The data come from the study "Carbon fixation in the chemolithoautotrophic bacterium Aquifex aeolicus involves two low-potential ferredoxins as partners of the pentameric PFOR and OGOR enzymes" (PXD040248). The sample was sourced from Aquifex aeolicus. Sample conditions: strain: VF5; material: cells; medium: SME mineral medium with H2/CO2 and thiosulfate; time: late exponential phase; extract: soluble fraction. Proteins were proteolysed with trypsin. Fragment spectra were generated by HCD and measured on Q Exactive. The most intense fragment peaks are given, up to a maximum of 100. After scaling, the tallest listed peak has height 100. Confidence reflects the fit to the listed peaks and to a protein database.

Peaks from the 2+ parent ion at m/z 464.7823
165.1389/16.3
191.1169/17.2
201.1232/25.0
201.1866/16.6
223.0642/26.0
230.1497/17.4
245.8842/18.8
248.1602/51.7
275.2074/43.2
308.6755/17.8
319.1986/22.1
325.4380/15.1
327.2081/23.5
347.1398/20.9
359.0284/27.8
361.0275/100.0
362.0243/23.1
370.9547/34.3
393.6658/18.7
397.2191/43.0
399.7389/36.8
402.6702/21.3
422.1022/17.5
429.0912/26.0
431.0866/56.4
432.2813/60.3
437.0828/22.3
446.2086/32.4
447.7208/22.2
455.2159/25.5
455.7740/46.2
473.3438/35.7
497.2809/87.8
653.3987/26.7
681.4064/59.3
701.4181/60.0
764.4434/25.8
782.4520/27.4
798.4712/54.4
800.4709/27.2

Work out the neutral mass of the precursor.
Neutral mass: 927.550 Da; formula: (m/z − 1.00728) × 2.

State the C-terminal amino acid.
The residue is lysine (K).

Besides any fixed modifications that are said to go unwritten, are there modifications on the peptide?
Nope.

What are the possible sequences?
RKPDLATK, probability 95%

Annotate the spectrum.
b4 497.28; y4 432.28; b6 681.41; y2 248.16; prec-H2O 2+ 455.77; b7 782.45; b7-H2O 764.44; y3 319.20; y2-H2O 230.15

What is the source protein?
Putative dihydroorotate dehydrogenase A (fumarate) (pyrD, O66461), residues 203 to 210.

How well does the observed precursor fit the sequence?
Error in ppm: -0.1 (calculated m/z 464.7824).

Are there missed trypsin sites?
Missed sites: 1, after R1.